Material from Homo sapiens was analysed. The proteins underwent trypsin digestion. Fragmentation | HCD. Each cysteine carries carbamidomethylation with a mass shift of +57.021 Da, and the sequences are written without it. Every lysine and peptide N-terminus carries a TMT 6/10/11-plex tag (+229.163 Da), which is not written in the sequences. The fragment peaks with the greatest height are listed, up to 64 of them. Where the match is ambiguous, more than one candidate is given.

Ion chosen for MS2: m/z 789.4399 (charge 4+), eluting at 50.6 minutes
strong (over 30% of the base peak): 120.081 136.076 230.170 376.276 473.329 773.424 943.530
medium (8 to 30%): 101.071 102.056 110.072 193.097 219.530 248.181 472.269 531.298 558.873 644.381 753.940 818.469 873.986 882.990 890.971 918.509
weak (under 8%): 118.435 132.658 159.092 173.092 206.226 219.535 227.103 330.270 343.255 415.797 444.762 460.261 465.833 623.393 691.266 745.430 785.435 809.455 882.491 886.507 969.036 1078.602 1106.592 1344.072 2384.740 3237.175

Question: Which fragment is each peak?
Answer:
101.071 imm. Q
102.056 imm. E
120.081 imm. F
136.076 imm. Y
159.092 imm. W
173.092 int TA
230.170 tag ion
376.276 y1
415.797 y3 2+
460.261 b2
473.329 y2
531.298 b3
644.381 b4
745.430 y8-NH3 2+
753.940 y8 2+
773.424 b5
809.455 y9-NH3 2+
882.491 y10 2+
886.507 b6
943.530 b7
1078.602 a8
1106.592 b8

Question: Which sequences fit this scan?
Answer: ETAIELGYLTAEQFDEWVKPK
Confidence: 0.99

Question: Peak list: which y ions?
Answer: y1, y2, y3, y8 and y10.

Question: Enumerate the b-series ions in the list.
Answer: b2, b3, b4, b5, b6, b7 and b8.

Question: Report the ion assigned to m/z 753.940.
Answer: The annotation at m/z 753.940 is y8 2+, which stands for the last 8 residues (FDEWVKPK), charge 2+.